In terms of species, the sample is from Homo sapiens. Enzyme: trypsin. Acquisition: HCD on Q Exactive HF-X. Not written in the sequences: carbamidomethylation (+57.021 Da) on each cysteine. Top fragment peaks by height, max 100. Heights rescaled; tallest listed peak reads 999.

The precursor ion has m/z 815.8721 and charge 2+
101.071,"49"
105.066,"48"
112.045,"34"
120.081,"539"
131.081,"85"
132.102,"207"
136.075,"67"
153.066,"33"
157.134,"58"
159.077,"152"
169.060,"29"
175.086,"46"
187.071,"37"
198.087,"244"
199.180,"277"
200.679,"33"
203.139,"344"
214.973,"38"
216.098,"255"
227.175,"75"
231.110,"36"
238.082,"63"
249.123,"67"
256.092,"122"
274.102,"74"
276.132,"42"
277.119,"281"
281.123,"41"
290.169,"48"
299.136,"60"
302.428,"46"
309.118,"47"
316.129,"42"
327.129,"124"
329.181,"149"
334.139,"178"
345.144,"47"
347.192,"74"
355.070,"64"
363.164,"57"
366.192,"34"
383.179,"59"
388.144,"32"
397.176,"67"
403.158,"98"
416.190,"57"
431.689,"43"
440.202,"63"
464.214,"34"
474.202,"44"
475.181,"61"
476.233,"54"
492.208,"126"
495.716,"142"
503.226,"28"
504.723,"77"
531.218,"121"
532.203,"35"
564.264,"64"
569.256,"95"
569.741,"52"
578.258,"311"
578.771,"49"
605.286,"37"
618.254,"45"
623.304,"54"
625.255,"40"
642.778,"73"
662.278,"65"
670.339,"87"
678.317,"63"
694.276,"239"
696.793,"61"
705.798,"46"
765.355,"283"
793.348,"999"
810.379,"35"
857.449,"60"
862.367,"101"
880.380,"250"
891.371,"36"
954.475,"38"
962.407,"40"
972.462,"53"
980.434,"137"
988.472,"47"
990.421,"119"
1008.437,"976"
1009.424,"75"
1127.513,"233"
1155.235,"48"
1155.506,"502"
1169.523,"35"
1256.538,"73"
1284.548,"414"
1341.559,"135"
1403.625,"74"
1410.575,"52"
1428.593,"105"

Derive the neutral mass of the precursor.
The m/z less the proton mass (1.00728), all multiplied by 2, is 1629.730 Da.

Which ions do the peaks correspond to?
101.071 = imm(Q), 120.081 = imm(F), 131.081 = int SA-CO, 132.102 = y1, 136.075 = imm(Y), 159.077 = int SA, 169.060 = int EG-H2O, 187.071 = int EG, 198.087 = int SQ-H2O, 203.139 = y2, 216.098 = int SQ, 249.123 = int FE-CO, 256.092 = int EGS-H2O, 274.102 = int EGS, 276.132 = int QF, 277.119 = int FE, 290.169 = y3, 316.129 = int FEG-H2O, 329.181 = y4-H2O, 334.139 = int FEG, 347.192 = y4, 363.164 = int SQF, 397.176 = b7++, 416.190 = b4, 431.689 = b8-H2O++, 476.233 = y5, 492.208 = int SQFE, 495.716 = b9-H2O++, 504.723 = b9++, 531.218 = b5, 569.256 = b10-H2O++, 569.741 = b10-NH3++, 578.258 = b10++, 605.286 = y6-H2O, 623.304 = y6, 642.778 = b11++, 662.278 = b12-H2O++, 694.276 = b6, 705.798 = b13-H2O++, 765.355 = a7, 793.348 = b7, 862.367 = b8-H2O, 880.380 = b8, 990.421 = b9-H2O, 1008.437 = b9, 1127.513 = a10, 1155.506 = b10, 1284.548 = b11, 1341.559 = b12, 1428.593 = b13

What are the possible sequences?
DSGRDYVSQFEGSAL
Conf.: 0.99
Other possibilities: -